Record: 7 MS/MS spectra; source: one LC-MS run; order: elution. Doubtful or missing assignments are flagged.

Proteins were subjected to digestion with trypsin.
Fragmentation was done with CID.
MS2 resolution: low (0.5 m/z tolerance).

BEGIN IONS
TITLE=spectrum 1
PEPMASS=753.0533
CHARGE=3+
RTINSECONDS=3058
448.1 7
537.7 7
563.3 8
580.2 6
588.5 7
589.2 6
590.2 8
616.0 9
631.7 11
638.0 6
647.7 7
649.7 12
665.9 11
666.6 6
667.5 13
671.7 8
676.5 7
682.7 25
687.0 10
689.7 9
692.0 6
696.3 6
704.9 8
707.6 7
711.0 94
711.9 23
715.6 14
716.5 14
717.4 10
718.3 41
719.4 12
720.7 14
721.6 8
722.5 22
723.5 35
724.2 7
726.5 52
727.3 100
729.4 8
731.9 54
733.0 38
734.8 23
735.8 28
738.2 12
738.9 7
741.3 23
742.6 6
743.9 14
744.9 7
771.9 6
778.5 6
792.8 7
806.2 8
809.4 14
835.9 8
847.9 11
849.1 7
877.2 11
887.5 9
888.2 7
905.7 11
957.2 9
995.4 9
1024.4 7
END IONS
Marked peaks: 563.3 (y5+), 809.4 (y7+ +FV), 995.4 (y9+ +SV), 588.5 (b10++), 631.7 (b11++ +S), 847.9 (b15++), 905.7 (b16++ +D)
Interpretation: [Carbamidomethyl]-LVSNHSLHETSSVFVDSLTK
ID confidence: long shot
Other candidates: LVSNHSLH[Carbamidomethyl]ETSSVFVDSLTK [long shot]; LVSNH[Carbamidomethyl]SLHETSSVFVDSLTK [long shot]
Neutral mass: 2256.138 Da

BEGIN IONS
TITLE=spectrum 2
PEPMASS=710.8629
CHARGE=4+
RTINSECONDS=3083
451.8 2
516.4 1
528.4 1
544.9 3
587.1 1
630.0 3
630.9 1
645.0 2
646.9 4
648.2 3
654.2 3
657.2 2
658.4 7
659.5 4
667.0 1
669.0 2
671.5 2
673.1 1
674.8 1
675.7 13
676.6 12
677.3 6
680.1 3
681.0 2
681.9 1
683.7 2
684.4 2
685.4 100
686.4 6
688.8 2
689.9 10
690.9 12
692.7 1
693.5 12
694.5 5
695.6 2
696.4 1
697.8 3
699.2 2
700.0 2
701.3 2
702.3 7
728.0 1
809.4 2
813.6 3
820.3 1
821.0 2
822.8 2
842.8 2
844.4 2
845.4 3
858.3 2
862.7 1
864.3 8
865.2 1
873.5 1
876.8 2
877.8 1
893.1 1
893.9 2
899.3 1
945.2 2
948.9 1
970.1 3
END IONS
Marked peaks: 630.0 (y12++), 970.1 (y17++), 544.9 (b9++)
Interpretation: [Carbamidomethyl]-LHHVSSLAWLDEHTLVTTSHDASVK
ID confidence: long shot
Other candidates: LHH[Carbamidomethyl]VSSLAWLDEHTLVTTSHDASVK [long shot]; LH[Carbamidomethyl]HVSSLAWLDEHTLVTTSHDASVK [long shot]
Neutral mass: 2839.422 Da

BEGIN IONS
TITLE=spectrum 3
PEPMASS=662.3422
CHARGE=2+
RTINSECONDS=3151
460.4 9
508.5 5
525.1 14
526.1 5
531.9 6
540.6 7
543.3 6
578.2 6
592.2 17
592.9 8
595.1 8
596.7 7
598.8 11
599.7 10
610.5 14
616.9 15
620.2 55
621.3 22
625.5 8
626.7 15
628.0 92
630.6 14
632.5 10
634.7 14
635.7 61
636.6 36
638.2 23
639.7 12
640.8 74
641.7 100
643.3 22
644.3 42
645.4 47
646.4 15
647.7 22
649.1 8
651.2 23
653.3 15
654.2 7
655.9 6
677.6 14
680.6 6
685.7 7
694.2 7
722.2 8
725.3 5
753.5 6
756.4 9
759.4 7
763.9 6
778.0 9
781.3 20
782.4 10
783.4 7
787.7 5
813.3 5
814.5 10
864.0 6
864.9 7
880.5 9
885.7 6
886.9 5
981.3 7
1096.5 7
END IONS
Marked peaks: 460.4 (y4+), 781.3 (y7+ +SFS), 880.5 (y8+ +V), 1096.5 (y10+ +DT), 543.3 (b5+), 759.4 (b7-H2O+), 653.3 (prec-H2O++), 782.4 (y7+ isotope)
Interpretation: [Carbamidomethyl]-IGDTVSFSIEAK
ID confidence: long shot
Other candidates: none
Neutral mass: 1322.670 Da

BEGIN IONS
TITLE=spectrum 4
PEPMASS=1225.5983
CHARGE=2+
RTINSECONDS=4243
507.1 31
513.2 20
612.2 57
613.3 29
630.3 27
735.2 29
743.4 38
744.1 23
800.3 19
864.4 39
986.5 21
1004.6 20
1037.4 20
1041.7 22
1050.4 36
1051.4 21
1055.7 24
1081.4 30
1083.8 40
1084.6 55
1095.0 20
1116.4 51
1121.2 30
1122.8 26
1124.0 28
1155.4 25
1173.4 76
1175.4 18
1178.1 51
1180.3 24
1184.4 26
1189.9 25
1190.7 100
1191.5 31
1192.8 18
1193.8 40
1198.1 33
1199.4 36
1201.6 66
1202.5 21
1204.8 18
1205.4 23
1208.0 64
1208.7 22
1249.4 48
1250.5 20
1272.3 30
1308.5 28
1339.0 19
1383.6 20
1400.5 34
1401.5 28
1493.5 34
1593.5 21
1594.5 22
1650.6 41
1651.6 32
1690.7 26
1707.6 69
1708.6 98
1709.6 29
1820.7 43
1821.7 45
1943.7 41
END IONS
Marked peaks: 507.1 (y5+), 735.2 (y7+ +DI), 864.4 (y8+ +E), 1050.4 (y9+ +W), 1178.1 (y10+ +Q), 1249.4 (y11+ +A), 1593.5 (y14+ +TDQ), 1650.6 (y15+ +G), 1707.6 (y16+ +G), 1820.7 (y17+ +I), 1083.8 (y20++ +C[Carbamidomethyl]SV), 630.3 (b5+), 743.4 (b6+ +I), 800.3 (b7+ +G), 1201.6 (b11+), 1272.3 (b12+ +A), 1400.5 (b13+ +Q), 1943.7 (b17+), 1690.7 (y16-NH3+), 513.2 (b4-H2O+), 612.2 (b5-H2O+), 1184.4 (b11-NH3+), 1383.6 (b13-NH3+), 613.3 (b5-H2O+ isotope), 1051.4 (y9+ isotope), 1202.5 (b11+ isotope), 1250.5 (y11+ isotope), 1401.5 (b13+ isotope), 1594.5 (y14+ isotope), 1651.6 (y15+ isotope), 1821.7 (y17+ isotope)
Interpretation: [Carbamidomethyl]-LLC[Carbamidomethyl]SVIGGTDQAQWEDITGTTK
ID confidence: toss-up
Other candidates: none
Neutral mass: 2449.182 Da

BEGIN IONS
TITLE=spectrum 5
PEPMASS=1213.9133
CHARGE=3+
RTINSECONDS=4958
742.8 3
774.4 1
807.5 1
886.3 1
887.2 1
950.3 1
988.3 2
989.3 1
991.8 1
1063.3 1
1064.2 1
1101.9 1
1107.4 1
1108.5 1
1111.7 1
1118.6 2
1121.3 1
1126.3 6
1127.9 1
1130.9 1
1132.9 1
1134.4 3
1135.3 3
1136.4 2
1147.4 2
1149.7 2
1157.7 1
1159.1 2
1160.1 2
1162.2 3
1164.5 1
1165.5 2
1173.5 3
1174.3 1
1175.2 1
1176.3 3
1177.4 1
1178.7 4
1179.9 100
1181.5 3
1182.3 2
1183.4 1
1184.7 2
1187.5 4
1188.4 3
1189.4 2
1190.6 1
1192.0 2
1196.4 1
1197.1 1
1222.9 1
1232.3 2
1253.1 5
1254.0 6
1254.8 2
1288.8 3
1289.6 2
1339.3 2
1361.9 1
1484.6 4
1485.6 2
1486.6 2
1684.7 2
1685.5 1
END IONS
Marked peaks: 1484.6 (y13+), 742.8 (y13++), 1253.1 (y23++), 1288.8 (y24++ +A), 1134.4 (b10+), 1187.5 (b11-H2O+), 1188.4 (b11-H2O+ isotope), 1485.6 (y13+ isotope)
Interpretation: VVWSDSFEIAAPSDSYLSAEPGQDVTLTC[Carbamidomethyl]QLPR picked at isotope +1
ID confidence: very likely
Other candidates: none
Mods: carbamidomethylation on C29
Molecular formula: C160H244N40O55S
Calculated monoisotopic mass: 3637.7246 Da
Matched intensity: 12%
Neutral mass: 3638.718 Da (M+1 peak)

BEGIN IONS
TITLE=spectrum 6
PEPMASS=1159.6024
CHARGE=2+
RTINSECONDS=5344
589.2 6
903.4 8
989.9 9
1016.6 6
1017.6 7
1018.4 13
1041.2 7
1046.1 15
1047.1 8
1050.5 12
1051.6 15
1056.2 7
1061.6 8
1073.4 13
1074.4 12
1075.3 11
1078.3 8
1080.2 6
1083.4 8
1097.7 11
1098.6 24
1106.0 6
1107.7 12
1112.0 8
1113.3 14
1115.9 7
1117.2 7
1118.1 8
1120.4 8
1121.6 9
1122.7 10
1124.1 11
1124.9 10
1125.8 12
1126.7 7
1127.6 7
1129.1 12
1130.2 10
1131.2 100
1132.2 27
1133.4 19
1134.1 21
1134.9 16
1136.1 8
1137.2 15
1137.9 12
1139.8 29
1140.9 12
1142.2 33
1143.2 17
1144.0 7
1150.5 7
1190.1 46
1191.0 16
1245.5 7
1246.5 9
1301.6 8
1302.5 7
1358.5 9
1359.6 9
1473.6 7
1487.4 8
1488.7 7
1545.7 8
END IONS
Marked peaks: -
Interpretation: none found
Neutral mass: 2317.190 Da

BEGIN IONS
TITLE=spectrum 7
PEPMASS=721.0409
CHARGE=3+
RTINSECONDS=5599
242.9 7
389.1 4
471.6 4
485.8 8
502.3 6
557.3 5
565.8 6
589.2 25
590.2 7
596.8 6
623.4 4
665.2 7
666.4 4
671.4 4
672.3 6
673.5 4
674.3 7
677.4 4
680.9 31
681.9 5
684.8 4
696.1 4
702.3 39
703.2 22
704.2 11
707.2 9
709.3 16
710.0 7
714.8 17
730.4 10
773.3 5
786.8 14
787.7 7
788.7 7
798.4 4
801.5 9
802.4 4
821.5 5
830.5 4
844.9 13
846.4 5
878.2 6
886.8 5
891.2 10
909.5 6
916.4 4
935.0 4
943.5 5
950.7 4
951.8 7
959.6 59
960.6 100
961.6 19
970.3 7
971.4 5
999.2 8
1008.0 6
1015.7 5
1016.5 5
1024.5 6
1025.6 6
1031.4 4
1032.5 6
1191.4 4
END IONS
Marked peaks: 389.1 (y3+ +LEK), 502.3 (y4+ +L), 589.2 (y5+ +S), 702.3 (y6+ +L), 801.5 (y7+ +V), 916.4 (y8+ +D), 1031.4 (y9+ +N[Deamidated]), 1191.4 (y10+ +C[Carbamidomethyl]), 844.9 (y14++), 909.5 (y15++ +E), 959.6 (y16++ +T), 1024.5 (y17++ +E), 242.9 (b2+ +IE), 970.3 (b8+), 565.8 (b9++ +C[Carbamidomethyl]), 623.4 (b10++ +N[Deamidated]), 680.9 (b11++ +D), 730.4 (b12++ +V), 786.8 (b13++ +L), 830.5 (b14++ +S), 886.8 (b15++ +L), 943.5 (b16++ +L), 1008.0 (b17++ +E), 590.2 (y5+ isotope), 703.2 (y6+ isotope), 802.4 (y7+ isotope), 971.4 (b8+ isotope)
Interpretation: IETELRDIC[Carbamidomethyl]N[Deamidated]DVLSLLEK
ID confidence: very likely
Other candidates: none
Mods: carbamidomethylation on C9 and deamidation on N10
Molecular formula: C92H157N23O34S
Calculated monoisotopic mass: 2160.0984 Da
Matched intensity: 48%
Neutral mass: 2160.101 Da